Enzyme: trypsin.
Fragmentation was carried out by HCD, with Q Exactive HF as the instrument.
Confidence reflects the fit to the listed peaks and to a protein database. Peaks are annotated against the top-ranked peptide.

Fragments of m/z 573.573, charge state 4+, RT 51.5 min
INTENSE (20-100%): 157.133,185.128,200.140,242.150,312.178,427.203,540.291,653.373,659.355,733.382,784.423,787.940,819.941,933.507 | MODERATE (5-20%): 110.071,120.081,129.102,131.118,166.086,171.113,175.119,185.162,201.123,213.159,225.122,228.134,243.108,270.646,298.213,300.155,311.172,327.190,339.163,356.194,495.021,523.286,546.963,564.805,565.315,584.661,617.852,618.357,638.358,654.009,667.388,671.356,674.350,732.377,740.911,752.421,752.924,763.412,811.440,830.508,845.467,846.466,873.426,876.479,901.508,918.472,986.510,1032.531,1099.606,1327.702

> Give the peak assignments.
  175.119 y1+
  312.178 y2+
  427.203 y3+
  540.291 y4+
  270.646 y4++
  653.373 y5+
  327.190 y5++
  617.852 y11++
  667.388 y12++
  740.911 y13++
  784.423 y14++
  523.286 y14+++
  546.963 y15+++
  584.661 y16+++
  933.507 y17++
  185.128 b2+
  298.213 b3+
  763.412 b15++
  819.941 b16++
  752.421 y14-CH4SO++
  901.508 y17-CH4SO++
  811.440 b16-NH3++
  157.133 a2+
  200.140 NI-CO internal
  228.134 NI internal
  242.150 LQ internal
  243.108 QN internal
  356.194 LQN internal
  110.071 immonium H
  618.357 y11++ M+1
  752.924 y14-CH4SO++ M+1

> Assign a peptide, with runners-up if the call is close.
LALQNIASM(ox)VRPGGTLIIDHR
P(correct): 99%

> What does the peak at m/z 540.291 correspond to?
Peak at m/z 540.291, assigned y4+: the last 4 residues (IDHR), charge 1+.

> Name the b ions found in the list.
b2, b3, b15 and b16.

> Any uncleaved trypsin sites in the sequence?
Zero missed sites.

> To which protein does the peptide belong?
Glycine N-methyltransferase (gnmt, A0A8D3E431), residues 158 to 178 (not unique: other genes encoding it, 1).